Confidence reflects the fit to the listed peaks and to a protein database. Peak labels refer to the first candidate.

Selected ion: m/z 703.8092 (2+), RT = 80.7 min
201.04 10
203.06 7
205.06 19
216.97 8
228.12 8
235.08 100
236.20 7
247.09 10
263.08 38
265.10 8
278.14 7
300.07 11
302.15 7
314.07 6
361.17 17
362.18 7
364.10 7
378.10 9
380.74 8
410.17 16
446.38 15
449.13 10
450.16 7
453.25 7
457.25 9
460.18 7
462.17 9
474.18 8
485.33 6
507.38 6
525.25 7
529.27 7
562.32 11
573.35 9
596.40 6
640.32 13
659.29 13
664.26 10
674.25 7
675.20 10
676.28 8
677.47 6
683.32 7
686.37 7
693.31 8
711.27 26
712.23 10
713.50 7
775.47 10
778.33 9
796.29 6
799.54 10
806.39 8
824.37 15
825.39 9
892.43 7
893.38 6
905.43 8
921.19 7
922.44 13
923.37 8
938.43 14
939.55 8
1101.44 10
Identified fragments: y2 (205.06); b2 (263.08); b3 (410.17); b4 (525.25); b5 (640.32); b6 (711.27); b7 (824.37); b8 (938.43); b9 (1101.44); b6-H2O (693.31); b7-H2O (806.39); a2 (235.08); a6 (683.32); b6 M+1 (712.23); b7 M+1 (825.39); b8 M+1 (939.55)
Likeliest peptide: DFFDDALNYTVS 0.99
Modifications: none
Chemical formula: C64H87N13O23
Explained intensity: 43%
Backbone bonds with an ion: 9 of 11

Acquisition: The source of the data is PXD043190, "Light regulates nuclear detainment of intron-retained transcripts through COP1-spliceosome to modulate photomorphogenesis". Taxonomy: Arabidopsis thaliana. The study asks how light and the E3 ligase COP1 control intron retention and nuclear detainment of intron-retained transcripts through the spliceosome during Arabidopsis seedling photomorphogenesis. For this proteomics part, tagged dominant cop1-6 suppressor proteins (DCS1–DCS6) were immunoprecipitated from overexpression lines, and co-purified proteins were identified to define the DCS interactomes and their links to the spliceosome. Recorded for this sample: genotype: DCS6 overexpression (YFP tag); treatment: immunoprecipitation bait DCS6 (YFP tag). Digest: trypsin. Peptides were fragmented with HCD and the spectra were recorded on Orbitrap Fusion. MS2 resolution: low (0.5 m/z tolerance).